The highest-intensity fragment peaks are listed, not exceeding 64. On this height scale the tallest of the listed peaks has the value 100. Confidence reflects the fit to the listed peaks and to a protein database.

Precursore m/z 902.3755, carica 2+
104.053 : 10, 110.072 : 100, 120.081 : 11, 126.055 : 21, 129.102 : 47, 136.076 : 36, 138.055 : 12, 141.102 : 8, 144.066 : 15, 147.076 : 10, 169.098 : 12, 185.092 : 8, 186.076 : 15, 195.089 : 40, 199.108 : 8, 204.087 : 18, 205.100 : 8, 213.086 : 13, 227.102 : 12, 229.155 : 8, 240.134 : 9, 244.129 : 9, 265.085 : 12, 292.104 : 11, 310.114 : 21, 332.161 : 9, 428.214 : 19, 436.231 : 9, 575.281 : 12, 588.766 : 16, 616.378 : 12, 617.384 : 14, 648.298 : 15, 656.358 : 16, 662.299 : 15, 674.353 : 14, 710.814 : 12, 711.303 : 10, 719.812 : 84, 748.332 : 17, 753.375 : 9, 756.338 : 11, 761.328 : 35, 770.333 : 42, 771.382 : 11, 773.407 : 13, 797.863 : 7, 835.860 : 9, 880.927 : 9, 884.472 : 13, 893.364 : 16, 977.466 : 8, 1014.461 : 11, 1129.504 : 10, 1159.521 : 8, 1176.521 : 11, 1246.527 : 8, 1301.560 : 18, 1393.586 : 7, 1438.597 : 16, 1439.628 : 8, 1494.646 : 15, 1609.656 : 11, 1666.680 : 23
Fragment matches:
265.085 y(2)
1246.527 y(11)
1393.586 y(12)
1494.646 y(13)
1609.656 y(14)
1666.680 y(15)
195.089 b(2)
310.114 b(3)
1176.521 b(11)
588.766 b(11)++
662.299 b(12)++
1438.597 b(13)
719.812 b(13)++
770.333 b(14)++
835.860 b(15)++
292.104 b(3)-H2O
710.814 b(13)-H2O++
711.303 b(13)-NH3++
761.328 b(14)-H2O++
893.364 prec-H2O++
205.100 internal GF
104.053 immonium M
110.072 immonium H
120.081 immonium F
Possible sequences: {"HGDTFSRGFGNFDTMD": 0.99}
Calculated mass: 1802.7318 Da; Mass error: +2.5 ppm; Explained intensity: 50%; Backbone bonds with an ion: 10 of 15; Protein match: Uncharacterized protein LOC103514327 (LOC103514327, A0A1S3DB91); Organism: Diaphorina citri; Order taken from the database: S6-N11

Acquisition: This sample is of Diaphorina citri origin. Peptides extracted with phenol, chloroform/methanol or TCA/acetone methods, separated by centrifugal ultrafiltration, desalted, and analysed by high-resolution LC-MS/MS on an Orbitrap Fusion Lumos. No digest: the peptides were measured without adding a protease. The peptides were measured on Orbitrap Fusion Lumos.